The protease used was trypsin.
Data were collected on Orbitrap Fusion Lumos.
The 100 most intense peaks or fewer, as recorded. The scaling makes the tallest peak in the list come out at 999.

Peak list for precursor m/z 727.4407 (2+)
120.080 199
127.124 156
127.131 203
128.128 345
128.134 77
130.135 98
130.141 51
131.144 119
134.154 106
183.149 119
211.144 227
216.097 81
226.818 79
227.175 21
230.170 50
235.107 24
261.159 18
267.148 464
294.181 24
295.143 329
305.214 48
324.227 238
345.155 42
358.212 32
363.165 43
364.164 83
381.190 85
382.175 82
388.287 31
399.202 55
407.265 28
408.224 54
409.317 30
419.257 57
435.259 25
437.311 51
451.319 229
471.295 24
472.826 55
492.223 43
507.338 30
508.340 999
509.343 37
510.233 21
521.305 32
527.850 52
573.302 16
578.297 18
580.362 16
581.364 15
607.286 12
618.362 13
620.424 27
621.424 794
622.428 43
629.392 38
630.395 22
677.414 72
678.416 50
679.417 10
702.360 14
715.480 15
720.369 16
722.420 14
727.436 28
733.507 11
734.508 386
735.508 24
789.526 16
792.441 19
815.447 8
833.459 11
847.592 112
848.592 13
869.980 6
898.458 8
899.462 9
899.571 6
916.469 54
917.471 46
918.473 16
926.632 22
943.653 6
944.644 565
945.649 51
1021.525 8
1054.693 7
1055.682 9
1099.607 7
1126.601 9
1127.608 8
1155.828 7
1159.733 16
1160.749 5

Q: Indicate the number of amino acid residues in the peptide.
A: Length: 10 residues.

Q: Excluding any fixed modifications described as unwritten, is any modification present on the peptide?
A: Yes, the peptide carries a TMTpro tag on K10.

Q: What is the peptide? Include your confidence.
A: FFSQPLLLGK(+304.21)
Match confidence: 99%

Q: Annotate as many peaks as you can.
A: 451.319 y1, 508.340 y2, 621.424 y3, 734.508 y4, 847.592 y5, 944.644 y6, 472.826 y6^2, 1159.733 y8, 295.143 b2, 382.175 b3, 510.233 b4, 607.286 b5, 720.369 b6, 833.459 b7, 1055.682 y7-NH3, 364.164 b3-H2O, 492.223 b4-H2O, 702.360 b6-H2O, 815.447 b7-H2O, 267.148 a2, 727.436 precursor^2, 183.149 PL-CO internal, 211.144 PL internal, 216.097 SQ internal, 227.175 LL internal, 235.107 FS internal, 324.227 PLL internal, 345.155 FSQ-H2O internal, 363.165 FSQ internal, 437.311 PLLL internal, 120.080 imm F, 305.214 tag ion, 127.124 tag reporter, 127.131 tag reporter, 128.128 tag reporter, 128.134 tag reporter, 130.135 tag reporter, 130.141 tag reporter, 131.144 tag reporter, 134.154 tag reporter, 509.343 y2 isotope, 622.428 y3 isotope, 735.508 y4 isotope, 848.592 y5 isotope, 945.649 y6 isotope

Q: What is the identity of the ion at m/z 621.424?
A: The signal at m/z 621.424 is annotated y3: the last 3 residues (LGK), charge 1+.

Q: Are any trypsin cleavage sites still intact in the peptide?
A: There are none.

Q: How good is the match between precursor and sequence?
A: Since the calculated m/z is 727.4405, the error works out to +0.2 ppm.